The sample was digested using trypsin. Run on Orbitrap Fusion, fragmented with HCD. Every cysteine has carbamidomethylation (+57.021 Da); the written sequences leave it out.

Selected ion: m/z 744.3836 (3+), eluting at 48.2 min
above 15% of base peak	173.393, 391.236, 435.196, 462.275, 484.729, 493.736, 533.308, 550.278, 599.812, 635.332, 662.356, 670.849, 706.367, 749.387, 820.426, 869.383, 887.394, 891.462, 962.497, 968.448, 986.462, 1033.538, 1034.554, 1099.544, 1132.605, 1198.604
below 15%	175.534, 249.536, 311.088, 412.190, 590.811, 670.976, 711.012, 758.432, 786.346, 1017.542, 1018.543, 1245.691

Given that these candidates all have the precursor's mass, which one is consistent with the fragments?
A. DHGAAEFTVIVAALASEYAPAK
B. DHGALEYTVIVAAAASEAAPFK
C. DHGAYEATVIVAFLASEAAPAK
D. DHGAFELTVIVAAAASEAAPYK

DHGALEYTVIVAAAASEAAPFK, listed as B. In terms of matched b and y ions, the counts are 0 for A, 21 for B, 0 for C and 0 for D.

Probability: 0.99
Assigned peaks: y3 = 391.236 | y4 = 462.275 | y5 = 533.308 | y6 = 662.356 | y7 = 749.387 | y8 = 820.426 | y9 = 891.462 | y10 = 962.497 | y11 = 1033.538 | y12 = 1132.605 | y13 = 1245.691 | b7 = 786.346 | b8 = 887.394 | b9 = 986.462 | b9^2 = 493.736 | b10 = 1099.544 | b10^2 = 550.278 | b11^2 = 599.812 | b12^2 = 635.332 | b13^2 = 670.849 | b14^2 = 706.367 | b8-18 = 869.383 | b8-18^2 = 435.196 | b9-18 = 968.448 | b9-18^2 = 484.729 | b11-18^2 = 590.811